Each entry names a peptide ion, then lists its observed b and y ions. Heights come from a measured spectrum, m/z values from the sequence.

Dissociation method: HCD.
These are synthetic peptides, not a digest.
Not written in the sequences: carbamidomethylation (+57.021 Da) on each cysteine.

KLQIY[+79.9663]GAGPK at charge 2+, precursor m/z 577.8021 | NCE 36
147.113 Th / 21 = y1,
242.186 Th / 37 = b2,
244.166 Th / 84 = y2,
301.187 Th / 97 = y3,
363.683 Th / 3 = b5^2,
370.245 Th / 24 = b3,
372.224 Th / 26 = y4,
429.246 Th / 63 = y5,
457.213 Th / 5 = y8^2,
483.329 Th / 11 = b4,
672.275 Th / 100 = y6,
783.380 Th / 11 = b6,
785.359 Th / 95 = y7,
854.417 Th / 8 = b7,
911.439 Th / 26 = b8,
913.418 Th / 21 = y8,
1008.491 Th / 5 = b9,
1026.502 Th / 82 = y9

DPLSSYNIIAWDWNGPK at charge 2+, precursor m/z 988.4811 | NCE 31
147.113 Th / 4 = y1,
213.087 Th / 53 = b2,
244.166 Th / 9 = y2,
301.187 Th / 41 = y3,
326.171 Th / 72 = b3,
413.203 Th / 30 = b4,
415.230 Th / 30 = y4,
500.235 Th / 8 = b5,
601.309 Th / 61 = y5,
663.298 Th / 20 = b6,
716.336 Th / 59 = y6,
777.341 Th / 25 = b7,
890.425 Th / 35 = b8,
902.416 Th / 64 = y7,
973.453 Th / 100 = y8,
1086.537 Th / 95 = y9,
1199.621 Th / 27 = y10,
1313.664 Th / 40 = y11,
1476.727 Th / 23 = y12,
1563.759 Th / 15 = y13,
1650.791 Th / 7 = y14

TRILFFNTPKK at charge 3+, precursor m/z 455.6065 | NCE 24
147.113 Th / 6 = y1,
186.634 Th / 1 = y3^2,
237.158 Th / 5 = y4^2,
242.666 Th / 3 = b4^2,
258.156 Th / 3 = b2,
275.208 Th / 4 = y2,
294.179 Th / 6 = y5^2,
316.200 Th / 7 = b5^2,
367.713 Th / 17 = y6^2,
371.240 Th / 14 = b3,
372.261 Th / 38 = y3,
389.734 Th / 4 = b6^2,
441.248 Th / 10 = y7^2,
446.756 Th / 4 = b7^2,
473.308 Th / 26 = y4,
484.324 Th / 61 = b4,
497.279 Th / 7 = b8^2,
497.790 Th / 4 = y8^2,
554.332 Th / 1 = y9^2,
587.351 Th / 55 = y5,
609.853 Th / 2 = b10^2,
631.393 Th / 100 = b5,
734.420 Th / 28 = y6,
778.461 Th / 22 = b6,
881.488 Th / 7 = y7,
892.504 Th / 10 = b7,
993.552 Th / 4 = b8,
994.572 Th / 2 = y8

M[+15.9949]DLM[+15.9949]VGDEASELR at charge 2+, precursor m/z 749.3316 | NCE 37
175.119 Th / 19 = y1,
263.070 Th / 52 = b2,
288.203 Th / 25 = y2,
376.154 Th / 59 = b3,
417.246 Th / 4 = y3,
504.278 Th / 9 = y4,
523.189 Th / 19 = b4,
575.315 Th / 20 = y5,
704.357 Th / 44 = y6,
819.384 Th / 13 = y7,
876.406 Th / 100 = y8,
975.474 Th / 66 = y9,
1122.510 Th / 10 = y10,
1235.594 Th / 2 = y11

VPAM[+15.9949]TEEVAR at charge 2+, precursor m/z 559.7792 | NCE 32
175.119 Th / 6 = y1,
197.128 Th / 7 = b2,
246.156 Th / 2 = y2,
268.166 Th / 3 = b3,
345.224 Th / 3 = y3,
415.201 Th / 3 = b4,
426.200 Th / 2 = y7^2,
461.719 Th / 2 = y8^2,
474.267 Th / 5 = y4,
510.245 Th / 100 = y9^2,
603.310 Th / 6 = y5,
704.357 Th / 16 = y6,
774.334 Th / 1 = b7,
851.393 Th / 13 = y7,
922.430 Th / 18 = y8,
1019.483 Th / 5 = y9

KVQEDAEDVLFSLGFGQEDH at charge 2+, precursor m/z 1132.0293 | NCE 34
156.077 Th / 74 = y1,
228.171 Th / 7 = b2,
271.104 Th / 47 = y2,
356.229 Th / 18 = b3,
400.146 Th / 30 = y3,
485.272 Th / 12 = b4,
528.205 Th / 8 = y4,
564.283 Th / 1 = b10^2,
585.226 Th / 69 = y5,
600.299 Th / 25 = b5,
671.336 Th / 10 = b6,
732.295 Th / 30 = y6,
789.316 Th / 100 = y7,
800.378 Th / 13 = b7,
902.400 Th / 34 = y8,
915.405 Th / 36 = b8,
954.418 Th / 3 = y17^2,
989.432 Th / 59 = y9,
1014.474 Th / 21 = b9,
1127.558 Th / 16 = b10,
1136.501 Th / 38 = y10,
1249.585 Th / 22 = y11,
1274.626 Th / 6 = b11,
1348.653 Th / 7 = y12,
1361.658 Th / 3 = b12,
1463.680 Th / 3 = y13,
1474.742 Th / 1 = b13

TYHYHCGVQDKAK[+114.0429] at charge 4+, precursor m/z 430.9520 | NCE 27
261.156 Th / 23 = y1,
265.118 Th / 82 = b2,
283.124 Th / 8 = b4^2,
332.193 Th / 20 = y2,
340.145 Th / 8 = b8^3,
351.653 Th / 81 = b5^2,
401.725 Th / 7 = y6^2,
402.177 Th / 100 = b3,
421.173 Th / 11 = b10^3,
431.669 Th / 51 = b6^2,
460.179 Th / 89 = b7^2,
460.288 Th / 8 = y3,
486.230 Th / 43 = y11^3,
487.551 Th / 9 = b12^3,
509.714 Th / 69 = b8^2,
540.584 Th / 25 = y12^3,
565.241 Th / 31 = b4,
573.743 Th / 29 = b9^2,
575.315 Th / 22 = y4,
631.256 Th / 75 = b10^2,
695.304 Th / 23 = b11^2,
702.299 Th / 53 = b5,
703.373 Th / 14 = y5,
730.822 Th / 26 = b12^2,
802.442 Th / 37 = y6,
919.352 Th / 15 = b7,
1018.420 Th / 17 = b8

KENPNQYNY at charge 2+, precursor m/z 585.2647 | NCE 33
182.081 Th / 67 = y1,
258.145 Th / 6 = b2,
292.145 Th / 17 = b5^2,
296.124 Th / 36 = y2,
356.175 Th / 33 = b6^2,
372.188 Th / 72 = b3,
459.187 Th / 11 = y3,
469.241 Th / 8 = b4,
583.283 Th / 32 = b5,
711.342 Th / 100 = b6,
798.342 Th / 14 = y6,
874.405 Th / 47 = b7,
988.448 Th / 22 = b8

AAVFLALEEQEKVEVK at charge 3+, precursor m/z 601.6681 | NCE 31
143.081 Th / 33 = b2,
147.113 Th / 26 = y1,
242.150 Th / 46 = b3,
246.181 Th / 37 = y2,
375.224 Th / 11 = y3,
389.218 Th / 10 = b4,
474.292 Th / 13 = y4,
494.769 Th / 9 = y8^2,
502.302 Th / 3 = b5,
559.290 Th / 23 = y9^2,
602.387 Th / 28 = y5,
615.832 Th / 50 = y10^2,
651.351 Th / 100 = y11^2,
707.893 Th / 84 = y12^2,
731.430 Th / 13 = y6,
781.427 Th / 77 = y13^2,
830.961 Th / 23 = y14^2,
859.488 Th / 15 = y7,
866.480 Th / 2 = y15^2,
988.531 Th / 24 = y8,
1117.573 Th / 26 = y9,
1230.658 Th / 17 = y10,
1301.695 Th / 18 = y11,
1414.779 Th / 3 = y12

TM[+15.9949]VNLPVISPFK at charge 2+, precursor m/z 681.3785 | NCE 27
147.113 Th / 2 = y1,
249.090 Th / 68 = b2,
294.181 Th / 2 = y2,
348.159 Th / 21 = b3,
391.234 Th / 21 = y3,
462.202 Th / 19 = b4,
478.266 Th / 30 = y4,
575.286 Th / 28 = b5,
591.350 Th / 8 = y5,
630.855 Th / 4 = y11^2,
690.419 Th / 2 = y6,
771.407 Th / 2 = b7,
787.471 Th / 100 = y7,
884.491 Th / 4 = b8,
900.555 Th / 17 = y8,
971.523 Th / 2 = b9,
1014.598 Th / 45 = y9,
1113.667 Th / 60 = y10